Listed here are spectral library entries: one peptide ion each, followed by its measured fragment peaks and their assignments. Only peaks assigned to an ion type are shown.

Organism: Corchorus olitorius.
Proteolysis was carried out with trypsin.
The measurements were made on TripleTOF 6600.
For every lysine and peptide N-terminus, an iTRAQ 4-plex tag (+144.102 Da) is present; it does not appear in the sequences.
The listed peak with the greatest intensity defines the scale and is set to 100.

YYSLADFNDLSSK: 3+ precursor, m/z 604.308
120.082 100 immonium F
145.109 12 cleaved tag
201.123 10 internal-SL
230.077 5 internal-ND
262.118 7 internal-FN
263.100 4 internal-DF
291.220 10 y1
308.170 11 b1
377.142 7 internal-DFN
378.251 21 y2
447.270 5 y3-H2O
465.282 46 y3
469.229 7 y7-NH3²⁺
471.232 6 b2
540.259 32 b3-H2O
558.273 14 b3
578.366 11 y4
643.353 4 a4
653.353 17 b4-H2O
671.357 7 b4
693.403 5 y5
742.386 8 b5
807.412 5 y6
857.419 15 b6
1233.530 2 b9
Confidence in the match: 0.99

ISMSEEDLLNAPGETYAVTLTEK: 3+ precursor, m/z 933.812
145.107 6 cleaved tag
155.079 6 internal-PG
171.115 3 internal-AV
230.190 4 a1
258.193 4 b1
284.125 6 internal-PGE
291.216 10 y1
336.159 2 internal-TYA
385.166 5 internal-PGET
402.247 4 y2-H2O
420.257 7 y2
448.256 2 a3
476.277 4 b3
521.302 8 y3
535.305 2 a4
545.273 3 b4-H2O
548.237 2 internal-PGETY
563.300 5 b4
619.280 2 internal-PGETYA
634.391 8 y4
664.338 3 a5
674.323 6 b5-H2O
692.350 5 b5
735.435 13 y5
821.404 2 b6
834.497 5 y6
905.555 6 y7
918.388 3 b7-H2O
936.403 100 b7
1021.499 3 a8
1049.507 22 b8
1068.594 3 y8
1162.563 5 b9
1258.572 1 b10-H2O
1276.617 2 b10
1347.646 1 b11
1355.740 3 y11
1452.782 9 y12
Confidence in the match: 0.99

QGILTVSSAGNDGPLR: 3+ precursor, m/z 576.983
145.110 21 cleaved tag
175.124 21 y1
273.161 14 b1
415.287 45 a3
442.277 71 y4
443.274 100 b3
556.346 26 b4
639.390 57 b5-H2O
657.399 43 b5
711.325 14 y7-NH3
728.356 50 y7
886.461 50 y9
973.480 36 y10
Confidence in the match: 0.99